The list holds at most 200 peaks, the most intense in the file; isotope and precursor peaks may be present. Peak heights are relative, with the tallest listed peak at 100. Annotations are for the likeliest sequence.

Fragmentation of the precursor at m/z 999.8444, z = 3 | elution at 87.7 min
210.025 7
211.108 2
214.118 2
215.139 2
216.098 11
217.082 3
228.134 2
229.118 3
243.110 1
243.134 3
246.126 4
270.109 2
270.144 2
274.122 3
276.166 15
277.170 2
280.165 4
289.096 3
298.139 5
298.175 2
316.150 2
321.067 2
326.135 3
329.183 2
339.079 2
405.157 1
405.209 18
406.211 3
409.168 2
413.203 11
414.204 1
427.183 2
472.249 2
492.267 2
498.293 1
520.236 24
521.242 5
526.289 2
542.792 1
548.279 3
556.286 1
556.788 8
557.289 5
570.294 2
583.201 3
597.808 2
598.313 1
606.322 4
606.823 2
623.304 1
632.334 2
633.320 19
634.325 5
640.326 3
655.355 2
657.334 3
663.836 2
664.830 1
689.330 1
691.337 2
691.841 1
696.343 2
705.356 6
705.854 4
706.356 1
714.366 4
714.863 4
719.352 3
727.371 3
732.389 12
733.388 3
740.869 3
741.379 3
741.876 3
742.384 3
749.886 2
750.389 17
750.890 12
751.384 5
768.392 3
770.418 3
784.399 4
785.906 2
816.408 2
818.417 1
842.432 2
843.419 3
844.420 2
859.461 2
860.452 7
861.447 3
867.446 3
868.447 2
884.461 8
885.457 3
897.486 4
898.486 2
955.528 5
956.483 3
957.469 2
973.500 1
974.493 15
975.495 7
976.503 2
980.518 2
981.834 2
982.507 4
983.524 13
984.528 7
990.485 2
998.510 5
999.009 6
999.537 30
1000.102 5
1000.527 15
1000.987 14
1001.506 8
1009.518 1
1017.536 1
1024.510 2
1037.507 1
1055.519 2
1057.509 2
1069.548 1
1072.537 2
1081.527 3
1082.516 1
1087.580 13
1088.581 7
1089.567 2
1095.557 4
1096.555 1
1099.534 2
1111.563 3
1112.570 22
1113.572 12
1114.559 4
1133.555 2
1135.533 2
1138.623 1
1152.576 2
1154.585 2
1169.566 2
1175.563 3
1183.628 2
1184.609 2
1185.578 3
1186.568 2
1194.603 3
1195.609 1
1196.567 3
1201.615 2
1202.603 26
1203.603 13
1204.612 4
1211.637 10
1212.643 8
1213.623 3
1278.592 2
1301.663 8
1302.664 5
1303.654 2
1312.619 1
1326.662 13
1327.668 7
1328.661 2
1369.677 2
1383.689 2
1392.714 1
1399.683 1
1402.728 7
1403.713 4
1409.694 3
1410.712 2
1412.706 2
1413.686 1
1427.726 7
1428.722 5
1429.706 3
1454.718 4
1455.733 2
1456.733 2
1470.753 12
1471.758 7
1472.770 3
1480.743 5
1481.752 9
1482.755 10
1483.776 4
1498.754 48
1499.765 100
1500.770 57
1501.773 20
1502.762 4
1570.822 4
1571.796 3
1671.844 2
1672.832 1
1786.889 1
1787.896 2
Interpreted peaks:
mz,ion
1499.765,y13
1500.770,y13 isotope
1498.754,b14
1202.603,y10
520.236,y4
1112.570,b10
1501.773,y13 2nd isotope
633.320,y5
405.209,y3
750.389,y13^2
974.493,y8
276.166,y2
1087.580,y9
1203.603,y10 isotope
1326.662,b12
983.524,b9
732.389,y6
750.890,y13^2 isotope
1470.753,a14
1113.572,b10 isotope
413.203,int(PTVD)
216.098,b2
1211.637,b11
1482.755,y13-NH3
556.788,b10^2
1301.663,y11
1212.643,b11 isotope
884.461,b8
1327.668,b12 isotope
860.452,y7
1471.758,a14 isotope
984.528,b9 isotope
1427.726,b13
975.495,y8 isotope
1088.581,y9 isotope
1402.728,y12
705.356,b13-H2O^2
1428.722,b13 isotope
298.139,int(VDT-H2O)
521.242,y4 isotope
557.289,b10^2 isotope
1480.743,b14-H2O
1302.664,y11 isotope
955.528,a9
634.325,y5 isotope
606.322,b11^2
714.366,b13^2
714.863,b13^2 isotope
1095.557,b10-NH3
280.165,int(PTV-H2O)
1570.822,y14
705.854,b13-H2O^2 isotope
1204.612,y10 2nd isotope
1114.559,y20^2
740.869,b14-H2O^2
406.211,y3 isotope
733.388,y6 isotope
1472.770,a14 2nd isotope
770.418,b7
1194.603,b11-NH3
956.483,y8-H2O
1409.694,b13-H2O
1185.578,y10-NH3
843.419,y7-NH3
217.082,int(DT)
640.326,int(PTVDLN)
657.334,b6
548.279,b10-NH3^2
885.457,b8 isotope
229.118,int(VE)
749.886,b14^2
606.823,b11^2 isotope
663.836,b12^2
1671.844,y15
785.906,y14^2
228.134,int(LN)
844.420,y7-NH3 isotope
957.469,y8-NH3
329.183,b3
214.118,int(NV)
976.503,y8 2nd isotope
492.267,b9^2
316.150,int(VDT)
298.175,int(PTV)
1328.661,b12 2nd isotope
1184.609,y10-H2O
270.144,int(TAP)
597.808,b11-NH3^2
526.289,int(PTVDL)
1787.896,y16 isotope
277.170,y2 isotope
842.432,y7-H2O
1133.555,b21^2
211.108,int(VE-H2O)
414.204,int(PTVD) isotope
706.356,b13-H2O^2 2nd isotope
1786.889,y16
1096.555,b10-NH3 isotope
1195.609,b11-NH3 isotope
1069.548,b20^2
598.313,b11-NH3^2 isotope
243.110,int(NQ)
Likeliest peptide: SQLGDRLNVEVDTAPTVDLNQVLN[Deamidated]ETR
Estimated confidence: 99%
Other candidates: none close
PTMs: deamidation on N24
Chemical formula: C125H209N37O48
Calculated mass: 2996.5051 Da
Error: +2.1 ppm
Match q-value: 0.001
Protein match: Keratin, type I cuticular Ha4 (KRT34, O76011)
Protein positions: 203-229
Taxon: Homo sapiens
Precursor neutral mass: 2996.511 Da
Stretches of unproven order: S1-Q2, G4-R6, T26-R27

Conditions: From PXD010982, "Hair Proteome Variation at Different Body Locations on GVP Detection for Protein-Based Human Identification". Source species: Homo sapiens. Recorded for this sample: material: hair. Cleavage enzyme: trypsin. Instrument = Q Exactive; fragmentation = HCD.